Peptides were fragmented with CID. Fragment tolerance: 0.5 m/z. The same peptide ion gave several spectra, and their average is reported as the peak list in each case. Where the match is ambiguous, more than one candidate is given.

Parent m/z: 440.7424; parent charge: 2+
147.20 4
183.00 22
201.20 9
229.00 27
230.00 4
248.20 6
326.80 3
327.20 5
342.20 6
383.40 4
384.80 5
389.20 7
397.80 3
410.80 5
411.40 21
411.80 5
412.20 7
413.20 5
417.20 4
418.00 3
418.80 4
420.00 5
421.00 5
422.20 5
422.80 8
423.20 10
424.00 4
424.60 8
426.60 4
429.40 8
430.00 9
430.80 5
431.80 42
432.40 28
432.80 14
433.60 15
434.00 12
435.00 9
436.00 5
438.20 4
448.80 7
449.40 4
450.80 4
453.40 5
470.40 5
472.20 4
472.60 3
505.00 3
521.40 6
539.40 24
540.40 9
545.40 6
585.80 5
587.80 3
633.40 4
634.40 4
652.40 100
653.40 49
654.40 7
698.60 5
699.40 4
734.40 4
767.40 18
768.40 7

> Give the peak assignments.
  147.20 y1
  248.20 y2
  411.40 y3
  539.40 y4
  652.40 y5
  767.40 y6
  229.00 b2
  342.20 b3
  470.40 b4
  633.40 b5
  734.40 b6
  201.20 a2
  431.80 precursor-H2O^2
  540.40 y4+i
  653.40 y5+i
  768.40 y6+i

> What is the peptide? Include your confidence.
LDLQYTK
How sure: 99%

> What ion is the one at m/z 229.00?
m/z: 229.00 | Ion: b2 | Description: the first 2 residues (LD), charge 1+

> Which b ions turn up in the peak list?
b2, b3, b4, b5 and b6.